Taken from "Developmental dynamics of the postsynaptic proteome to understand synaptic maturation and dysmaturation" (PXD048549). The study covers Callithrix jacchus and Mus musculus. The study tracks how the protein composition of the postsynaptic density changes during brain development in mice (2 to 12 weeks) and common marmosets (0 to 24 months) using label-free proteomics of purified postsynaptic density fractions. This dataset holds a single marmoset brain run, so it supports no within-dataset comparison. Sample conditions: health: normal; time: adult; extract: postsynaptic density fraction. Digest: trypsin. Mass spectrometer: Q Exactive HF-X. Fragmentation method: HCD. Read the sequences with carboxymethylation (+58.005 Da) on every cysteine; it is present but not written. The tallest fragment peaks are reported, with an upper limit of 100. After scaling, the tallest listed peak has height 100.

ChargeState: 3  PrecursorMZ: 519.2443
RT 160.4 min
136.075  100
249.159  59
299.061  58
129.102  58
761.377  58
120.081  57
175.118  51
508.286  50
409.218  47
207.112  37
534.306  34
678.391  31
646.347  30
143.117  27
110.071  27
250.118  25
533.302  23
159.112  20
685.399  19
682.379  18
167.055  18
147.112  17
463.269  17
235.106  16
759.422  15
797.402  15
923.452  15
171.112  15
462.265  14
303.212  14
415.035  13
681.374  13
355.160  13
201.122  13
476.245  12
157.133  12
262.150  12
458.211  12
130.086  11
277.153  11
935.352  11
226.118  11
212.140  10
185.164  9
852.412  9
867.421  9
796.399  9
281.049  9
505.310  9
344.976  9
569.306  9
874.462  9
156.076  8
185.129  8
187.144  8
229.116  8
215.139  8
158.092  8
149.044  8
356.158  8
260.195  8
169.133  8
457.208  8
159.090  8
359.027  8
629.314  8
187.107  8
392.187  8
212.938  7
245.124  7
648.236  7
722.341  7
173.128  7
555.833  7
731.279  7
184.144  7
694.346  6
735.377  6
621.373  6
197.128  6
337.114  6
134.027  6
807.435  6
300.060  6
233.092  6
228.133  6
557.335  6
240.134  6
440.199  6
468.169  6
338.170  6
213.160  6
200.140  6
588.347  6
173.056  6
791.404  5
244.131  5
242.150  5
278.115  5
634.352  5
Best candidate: DKSDSDTEGLVFSR
Probability: 0.99
PTMs: none
Elemental formula: C64H102N18O27
Precursor mass error: -3.3 ppm
Backbone bonds with an ion: 9 of 13
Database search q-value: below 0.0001
Protein's organism: Callithrix jacchus
Order taken from the database: D1-K2, S3-D6
Interpreted peaks: 175.12 y1, 262.15 y2, 409.22 y3, 508.29 y4, 621.37 y5, 678.39 y6, 807.44 y7, 244.13 b2, 648.24 b6, 935.35 b9, 158.09 y1-NH3, 245.12 y2-NH3, 392.19 y3-NH3, 226.12 b2-H2O, 731.28 b7-H2O, 120.08 immonium F
Further peaks fit a co-eluting peptide: YLDGLTAER (2+), giving 277.15 b2, 476.25 y4, 646.35 y6, 761.38 y7, 874.46 y8